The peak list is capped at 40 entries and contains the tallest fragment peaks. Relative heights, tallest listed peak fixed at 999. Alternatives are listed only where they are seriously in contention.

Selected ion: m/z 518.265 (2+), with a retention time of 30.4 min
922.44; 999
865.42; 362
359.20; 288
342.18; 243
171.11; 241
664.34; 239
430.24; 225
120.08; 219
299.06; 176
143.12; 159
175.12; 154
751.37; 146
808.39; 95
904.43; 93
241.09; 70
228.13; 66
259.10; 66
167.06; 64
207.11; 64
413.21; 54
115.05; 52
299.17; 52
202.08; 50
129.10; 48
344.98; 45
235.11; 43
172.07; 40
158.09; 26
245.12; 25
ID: IGGGSFSAPSR
Confidence: 0.99
Next best: -
Modifications: none; Calculated mass: 1034.5145 Da; Share of listed intensity explained: 90%; Cleavages seen: 8 of 10; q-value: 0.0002; Protein: DUF1517 domain-containing protein (Synpcc7942_1059, Q31PD0); Protein positions: 38-48; Observed mass: 1034.515 Da; Residues the ladder does not order: F6-S7, P9-S10
Matched peaks:
922.44; 999 (y10)
865.42; 362 (y9)
359.20; 288 (y3)
342.18; 243 (y3-NH3)
171.11; 241 (b2)
664.34; 239 (y6)
430.24; 225 (y4)
120.08; 219 (imm F)
299.06; 176 (n/a)
143.12; 159 (a2)
175.12; 154 (y1)
751.37; 146 (y7)
808.39; 95 (y8)
904.43; 93 (y10-H2O)
241.09; 70 (n/a)
228.13; 66 (b3)
259.10; 66 (internal GGGS)
167.06; 64 (n/a)
207.11; 64 (internal SF-CO)
413.21; 54 (y4-NH3)
115.05; 52 (internal GG)
299.17; 52 (n/a)
202.08; 50 (internal GGS)
129.10; 48 (n/a)
344.98; 45 (n/a)
235.11; 43 (internal SF)
172.07; 40 (internal GGG)
158.09; 26 (y1-NH3)
245.12; 25 (y2-NH3)

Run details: The sample under study is from Synechococcus elongatus PCC 7942 = FACHB-805. Experimental condition: strain: PCC 7942; material: isolated thylakoid membranes; genotype: wild type; medium: BG11; treatment: growth light (40 µmol photons m-2 s-1); time: 14 days. The proteins underwent trypsin digestion. Note that the instrument was Q Exactive.